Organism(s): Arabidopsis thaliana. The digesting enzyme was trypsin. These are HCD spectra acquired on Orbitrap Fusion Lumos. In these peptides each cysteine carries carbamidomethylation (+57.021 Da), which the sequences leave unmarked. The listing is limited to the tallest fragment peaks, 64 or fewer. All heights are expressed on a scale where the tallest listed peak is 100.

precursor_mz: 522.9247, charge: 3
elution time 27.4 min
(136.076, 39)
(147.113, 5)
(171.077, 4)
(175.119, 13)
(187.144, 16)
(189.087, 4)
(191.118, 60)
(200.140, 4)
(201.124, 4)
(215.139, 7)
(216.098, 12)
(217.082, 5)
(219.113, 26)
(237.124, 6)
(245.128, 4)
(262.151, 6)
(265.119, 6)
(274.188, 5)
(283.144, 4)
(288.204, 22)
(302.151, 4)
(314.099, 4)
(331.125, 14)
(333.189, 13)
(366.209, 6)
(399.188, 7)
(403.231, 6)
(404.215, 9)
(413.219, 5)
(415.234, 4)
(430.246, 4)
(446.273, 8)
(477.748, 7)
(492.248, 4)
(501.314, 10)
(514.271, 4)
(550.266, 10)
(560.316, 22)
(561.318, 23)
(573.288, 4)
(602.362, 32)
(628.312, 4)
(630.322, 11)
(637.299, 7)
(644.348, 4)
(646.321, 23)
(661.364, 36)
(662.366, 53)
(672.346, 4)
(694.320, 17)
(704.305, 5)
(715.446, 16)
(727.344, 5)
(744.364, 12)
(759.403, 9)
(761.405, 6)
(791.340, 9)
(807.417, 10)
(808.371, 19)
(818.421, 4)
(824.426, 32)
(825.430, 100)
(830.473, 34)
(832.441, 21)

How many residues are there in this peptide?
14 residues long.

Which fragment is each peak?
y1 +R at 175.119, y2 +L at 288.204, y3 +D at 403.231, y4 +M[Oxidation] at 550.266, y5 +S at 637.299, y6 +G at 694.320, y7 +N at 808.371, b2 +TD at 217.082, b6 at 646.321, b7 +I at 759.403, y6-CH4SO at 630.322, y7-CH4SO at 744.364, y7-NH3 at 791.340, b6-H2O at 628.312, a2 at 189.087

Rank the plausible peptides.
TDKPFGINGSM[Oxidation]DLR, probability 99%
Probable second peptide in the scan: AFYTNLASR [z=2] - b2 at 219.113, y2 at 262.151, y3 at 333.189, y4 at 446.273, y5 at 560.316, y6 at 661.364, y7 at 824.426